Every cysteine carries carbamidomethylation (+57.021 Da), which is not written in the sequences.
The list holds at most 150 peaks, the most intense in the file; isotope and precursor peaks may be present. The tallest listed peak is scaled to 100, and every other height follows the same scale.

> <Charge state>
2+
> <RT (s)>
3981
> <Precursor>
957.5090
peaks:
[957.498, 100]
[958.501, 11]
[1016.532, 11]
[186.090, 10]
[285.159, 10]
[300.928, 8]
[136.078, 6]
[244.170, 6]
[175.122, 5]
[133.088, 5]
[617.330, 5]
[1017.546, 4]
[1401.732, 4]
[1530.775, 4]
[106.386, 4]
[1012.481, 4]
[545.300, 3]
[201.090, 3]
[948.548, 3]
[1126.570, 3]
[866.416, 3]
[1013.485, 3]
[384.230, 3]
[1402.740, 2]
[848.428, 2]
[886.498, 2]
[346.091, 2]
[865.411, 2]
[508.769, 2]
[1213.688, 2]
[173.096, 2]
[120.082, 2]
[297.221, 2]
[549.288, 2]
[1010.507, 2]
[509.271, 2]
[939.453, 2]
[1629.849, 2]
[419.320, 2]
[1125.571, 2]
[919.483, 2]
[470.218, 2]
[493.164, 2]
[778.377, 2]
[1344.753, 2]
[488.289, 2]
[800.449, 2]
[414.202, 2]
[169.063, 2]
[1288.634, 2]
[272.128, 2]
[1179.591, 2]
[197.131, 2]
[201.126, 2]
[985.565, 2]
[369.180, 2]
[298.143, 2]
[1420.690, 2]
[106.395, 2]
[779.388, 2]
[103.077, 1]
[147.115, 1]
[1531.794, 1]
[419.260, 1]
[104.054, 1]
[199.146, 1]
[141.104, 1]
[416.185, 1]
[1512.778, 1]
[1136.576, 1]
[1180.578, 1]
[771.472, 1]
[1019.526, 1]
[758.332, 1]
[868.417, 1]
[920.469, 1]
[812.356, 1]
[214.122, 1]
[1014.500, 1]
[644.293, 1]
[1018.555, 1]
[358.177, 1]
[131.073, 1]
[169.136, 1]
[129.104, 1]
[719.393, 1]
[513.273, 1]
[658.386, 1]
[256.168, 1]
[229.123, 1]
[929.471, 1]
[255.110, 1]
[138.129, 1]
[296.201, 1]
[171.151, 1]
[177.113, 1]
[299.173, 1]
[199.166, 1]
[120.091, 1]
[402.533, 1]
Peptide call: GQVVEGMDLVDLISDVPK (very strong)
Mass error: +11.4 ppm
Bonds covered: 12 of 17
Source protein: Peptidyl-prolyl cis-trans isomerase (BTBSAS_220004, A0A1D2LSK3)
Position in protein: 160-177
Observed mass: 1913.003 Da
Specificity: one end was not made by the enzyme
Order not shown by the fragments: G1-Q2, G6-M7, D8-L9, S14-V16
Ion assignments: 186.090 b2, 285.159 b3, 244.170 y2, 1401.732 y13, 1530.775 y14, 545.300 y5, 384.230 b4, 1402.740 y13 iso1, 886.498 y8, 1213.688 y11, 1010.507 b10-H2O, 1629.849 y15, 169.063 b2-NH3, 985.565 y9, 147.115 y1, 104.054 immonium M, 1512.778 y14-H2O, 771.472 y7, 129.104 y1-H2O, 513.273 b5, 658.386 y6

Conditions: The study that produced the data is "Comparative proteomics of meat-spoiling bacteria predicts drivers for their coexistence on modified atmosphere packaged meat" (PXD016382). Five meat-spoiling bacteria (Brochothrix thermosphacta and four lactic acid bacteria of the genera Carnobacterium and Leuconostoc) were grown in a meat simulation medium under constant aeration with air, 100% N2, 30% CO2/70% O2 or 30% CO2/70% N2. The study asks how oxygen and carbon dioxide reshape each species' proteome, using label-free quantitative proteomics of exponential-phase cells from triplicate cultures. Sample conditions: material: bacterial cells; medium: meat simulation medium; time: exponential growth phase. The protease here was trypsin. For these measurements the instrument was Q Exactive HF-X and fragmentation was done by HCD.